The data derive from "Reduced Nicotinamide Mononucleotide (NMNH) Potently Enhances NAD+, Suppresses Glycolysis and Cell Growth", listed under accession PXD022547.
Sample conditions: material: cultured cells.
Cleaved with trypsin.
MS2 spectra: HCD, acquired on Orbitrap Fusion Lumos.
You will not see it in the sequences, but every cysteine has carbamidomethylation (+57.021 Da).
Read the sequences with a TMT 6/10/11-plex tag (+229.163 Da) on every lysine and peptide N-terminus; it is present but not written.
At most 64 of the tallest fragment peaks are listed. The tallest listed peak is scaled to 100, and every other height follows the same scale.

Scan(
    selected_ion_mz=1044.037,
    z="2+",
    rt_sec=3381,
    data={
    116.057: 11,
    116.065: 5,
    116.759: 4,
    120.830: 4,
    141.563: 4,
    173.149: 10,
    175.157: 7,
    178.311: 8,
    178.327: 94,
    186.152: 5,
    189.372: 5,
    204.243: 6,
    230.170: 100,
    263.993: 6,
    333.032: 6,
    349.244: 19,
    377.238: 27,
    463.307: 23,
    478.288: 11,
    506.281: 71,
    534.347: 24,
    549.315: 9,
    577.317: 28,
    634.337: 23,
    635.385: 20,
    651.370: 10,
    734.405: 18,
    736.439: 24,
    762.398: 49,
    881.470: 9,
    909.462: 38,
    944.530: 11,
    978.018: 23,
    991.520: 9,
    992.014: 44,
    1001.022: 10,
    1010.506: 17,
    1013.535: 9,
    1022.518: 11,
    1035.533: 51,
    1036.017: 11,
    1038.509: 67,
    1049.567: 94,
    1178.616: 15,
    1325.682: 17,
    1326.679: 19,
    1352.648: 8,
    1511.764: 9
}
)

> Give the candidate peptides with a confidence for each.
FEAGQFEPSETTAKS (very high, 99%)

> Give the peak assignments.
* 230.17 = tag ion
* 349.24 = a1
* 377.24 = b1
* 463.31 = y2
* 478.29 = a2
* 506.28 = b2
* 534.35 = y3
* 577.32 = b3
* 634.34 = b4
* 734.41 = a5
* 736.44 = y5
* 762.40 = b5
* 881.47 = a6
* 909.46 = b6
* 991.52 = b14^2+
* 1035.53 = parent-17^2+
* 1038.51 = b7
* 1049.57 = y8
* 1178.62 = y9
* 1325.68 = y10
* 1326.68 = y10 M+1

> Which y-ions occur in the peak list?
y2, y3, y5, y8, y9 and y10.

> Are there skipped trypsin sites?
1, after K14.

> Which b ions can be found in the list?
b1, b2, b3, b4, b5, b6, b7 and b14.